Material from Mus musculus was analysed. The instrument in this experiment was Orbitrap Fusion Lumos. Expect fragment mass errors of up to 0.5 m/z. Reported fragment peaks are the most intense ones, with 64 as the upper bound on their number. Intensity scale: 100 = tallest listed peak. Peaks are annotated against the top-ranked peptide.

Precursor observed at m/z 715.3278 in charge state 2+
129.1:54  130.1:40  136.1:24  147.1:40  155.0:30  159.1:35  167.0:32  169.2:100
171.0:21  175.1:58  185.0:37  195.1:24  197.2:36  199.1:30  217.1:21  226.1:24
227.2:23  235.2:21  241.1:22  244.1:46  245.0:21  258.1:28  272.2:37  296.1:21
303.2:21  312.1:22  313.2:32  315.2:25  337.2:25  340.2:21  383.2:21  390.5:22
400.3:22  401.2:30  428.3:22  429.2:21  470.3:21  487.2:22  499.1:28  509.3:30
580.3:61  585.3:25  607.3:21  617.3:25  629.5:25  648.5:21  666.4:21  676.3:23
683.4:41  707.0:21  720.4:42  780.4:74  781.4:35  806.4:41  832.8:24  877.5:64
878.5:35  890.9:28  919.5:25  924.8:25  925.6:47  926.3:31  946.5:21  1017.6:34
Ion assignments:
175.1: y1
272.2: y2
487.2: y5
683.4: y7
780.4: y8
877.5: y9
129.1: b2
244.1: b3
315.2: b4
470.3: y5-17
946.5: y10-98
1017.6: y11-98
509.3: y11-98^2+
226.1: b3-18
781.4: y8 iso1
878.5: y9 iso1
Peptide: GADAAS(+79.97)PPPVAGSPR (high, 99%)
Mods: phosphorylation on S6; Chemical formula: C57H93N18O23P; Calculated monoisotopic mass: 1428.6399 Da; Intensity explained: 31%; Cleavages seen: 9 of 14; Protein's organism: Mus musculus; Observed mass: 1428.641 Da; Order not shown by the fragments: G1-A2, A5-S6, P9-V10, A11-S13